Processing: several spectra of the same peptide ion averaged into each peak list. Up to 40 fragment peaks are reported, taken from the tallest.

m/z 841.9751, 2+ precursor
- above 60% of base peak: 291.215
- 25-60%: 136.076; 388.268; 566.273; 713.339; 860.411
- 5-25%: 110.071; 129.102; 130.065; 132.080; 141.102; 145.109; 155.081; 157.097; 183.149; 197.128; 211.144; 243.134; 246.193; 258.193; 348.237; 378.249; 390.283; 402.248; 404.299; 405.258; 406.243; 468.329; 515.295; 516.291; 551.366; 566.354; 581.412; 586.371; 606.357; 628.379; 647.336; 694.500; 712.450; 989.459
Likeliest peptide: [+144.1021]-IPLILEFFC[+57.0215]DK[+144.1021] (0.99)
Modifications: an iTRAQ 4-plex tag on the N-terminus, carbamidomethylation on C9 and an iTRAQ 4-plex tag on K11 | Formula: C75[13C]6H127N15[15N]2O19S | Explained intensity: 57% | Cleavages seen: 9 of 10 | Residues the ladder does not order: P2-L3
Fragment ions:
- y1, 291.215
- y2, 406.243
- y3, 566.273
- y4, 713.339
- y5, 860.411
- y6, 989.459
- b1, 258.193
- b3, 468.329
- b4, 581.412
- b5, 694.500
- internal-PL-CO, 183.149
- internal-PL, 211.144
- internal-LE, 243.134
- internal-PLILE, 566.354
- cleaved tag, 145.109

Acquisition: The sample derives from Plasmodium falciparum. How were the ions fragmented? By HCD.